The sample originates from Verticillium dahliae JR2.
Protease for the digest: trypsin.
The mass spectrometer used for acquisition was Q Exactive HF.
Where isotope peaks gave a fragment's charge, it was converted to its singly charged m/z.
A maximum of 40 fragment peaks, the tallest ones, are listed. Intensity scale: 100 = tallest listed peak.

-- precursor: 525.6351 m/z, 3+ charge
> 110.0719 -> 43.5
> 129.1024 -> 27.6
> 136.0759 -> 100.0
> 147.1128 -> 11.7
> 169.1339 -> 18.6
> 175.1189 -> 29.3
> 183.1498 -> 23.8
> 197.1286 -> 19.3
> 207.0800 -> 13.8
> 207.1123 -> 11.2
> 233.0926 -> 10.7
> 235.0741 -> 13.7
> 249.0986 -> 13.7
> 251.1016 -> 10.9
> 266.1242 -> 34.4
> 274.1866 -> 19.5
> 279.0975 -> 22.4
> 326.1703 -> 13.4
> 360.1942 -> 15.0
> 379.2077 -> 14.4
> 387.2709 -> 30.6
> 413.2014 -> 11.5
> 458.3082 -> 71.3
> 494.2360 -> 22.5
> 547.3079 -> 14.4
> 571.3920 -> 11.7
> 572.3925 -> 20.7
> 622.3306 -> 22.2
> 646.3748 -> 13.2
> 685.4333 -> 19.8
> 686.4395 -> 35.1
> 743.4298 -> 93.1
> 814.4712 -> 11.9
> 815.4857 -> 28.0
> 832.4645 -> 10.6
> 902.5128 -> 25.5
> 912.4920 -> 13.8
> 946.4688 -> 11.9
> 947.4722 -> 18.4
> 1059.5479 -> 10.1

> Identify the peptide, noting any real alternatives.
HQIDKPIPVESLAK, confident, 99%

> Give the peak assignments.
  110.0719 imm H
  129.1024 y1-H2O
  147.1128 y1
  249.0986 b2-NH3
  266.1242 b2
  326.1703 int. PVE
  360.1942 b6^2
  379.2077 b3
  413.2014 int. PVES
  494.2360 b4
  547.3079 y5
  622.3306 b5
  646.3748 y6
  743.4298 y7
  832.4645 b7
  912.4920 b8-NH3